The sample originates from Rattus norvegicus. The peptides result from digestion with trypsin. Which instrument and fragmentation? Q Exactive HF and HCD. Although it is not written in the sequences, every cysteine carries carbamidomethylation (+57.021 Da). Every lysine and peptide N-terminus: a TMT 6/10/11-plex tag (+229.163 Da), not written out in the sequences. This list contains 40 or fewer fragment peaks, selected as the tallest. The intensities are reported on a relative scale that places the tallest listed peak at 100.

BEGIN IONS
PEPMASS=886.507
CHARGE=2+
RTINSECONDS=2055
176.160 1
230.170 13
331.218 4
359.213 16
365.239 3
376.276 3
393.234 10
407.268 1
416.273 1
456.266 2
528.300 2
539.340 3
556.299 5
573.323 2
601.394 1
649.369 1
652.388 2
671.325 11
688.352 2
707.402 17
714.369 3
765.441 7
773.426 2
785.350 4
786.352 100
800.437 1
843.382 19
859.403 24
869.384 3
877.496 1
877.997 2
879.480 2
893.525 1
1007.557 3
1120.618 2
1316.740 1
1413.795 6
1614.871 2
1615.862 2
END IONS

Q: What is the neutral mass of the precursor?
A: The value is 1770.999 Da, the product of (m/z − 1.00728) and 2.

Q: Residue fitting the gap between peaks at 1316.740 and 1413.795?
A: The interval measures 97.055 and matches proline (P), residue mass 97.053.

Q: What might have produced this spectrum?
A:
1. EPPVIQNPEYK (0.99)

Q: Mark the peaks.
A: whole tag at 230.170, a1 at 331.218, b1 at 359.213, y1 at 376.276, int PPVI at 407.268, b2 at 456.266, y2 at 539.340, int PPVIQN at 649.369, b4 at 652.388, y10^2+ at 707.402, y4 at 765.441, prec-H2O^2+ at 877.496, prec-NH3^2+ at 877.997, y5 at 879.480, b6 at 893.525, y7 at 1120.618, y9 at 1316.740, y10 at 1413.795